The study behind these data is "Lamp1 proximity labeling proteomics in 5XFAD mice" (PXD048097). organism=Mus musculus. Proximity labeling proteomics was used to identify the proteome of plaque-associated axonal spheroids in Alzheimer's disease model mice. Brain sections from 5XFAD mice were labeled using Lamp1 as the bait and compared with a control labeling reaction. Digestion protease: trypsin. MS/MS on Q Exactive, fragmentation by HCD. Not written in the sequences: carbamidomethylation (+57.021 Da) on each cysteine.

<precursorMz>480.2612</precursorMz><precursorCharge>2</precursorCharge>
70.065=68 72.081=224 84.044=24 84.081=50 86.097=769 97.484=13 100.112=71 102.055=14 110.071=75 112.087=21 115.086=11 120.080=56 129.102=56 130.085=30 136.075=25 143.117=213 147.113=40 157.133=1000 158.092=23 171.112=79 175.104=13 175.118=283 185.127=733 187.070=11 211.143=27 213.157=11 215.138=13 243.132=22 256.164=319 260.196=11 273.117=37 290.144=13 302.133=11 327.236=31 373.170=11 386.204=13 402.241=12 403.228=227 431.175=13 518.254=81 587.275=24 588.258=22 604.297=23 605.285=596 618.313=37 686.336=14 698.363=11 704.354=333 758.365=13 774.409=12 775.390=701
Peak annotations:
175.118 → y1 +R
290.144 → y2 +N(+0.98)
403.228 → y3 +L
518.254 → y4 +D
605.285 → y5 +S
704.354 → y6 +V
775.390 → y7 +A
185.127 → b2 +AL
256.164 → b3 +A
158.092 → y1-NH3
273.117 → y2-NH3
386.204 → y3-NH3
587.275 → y5-H2O
588.258 → y5-NH3
758.365 → y7-NH3
157.133 → a2
143.117 → int. AV-CO
171.112 → int. AV
302.133 → int. VSD
373.170 → int. AVSD
431.175 → int. SDLN(+0.98)
72.081 → immonium V
86.097 → immonium L/I
112.087 → immonium R-NH3
Match: ALAVSDLN(+0.98)R
ID confidence: 0.99
Chemical formula: C40H70N12O15
Monoisotopic mass: 958.5084 Da
Error: -0.5 ppm
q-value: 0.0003
Precursor neutral mass: 958.508 Da
Residues the ladder does not order: A1-L2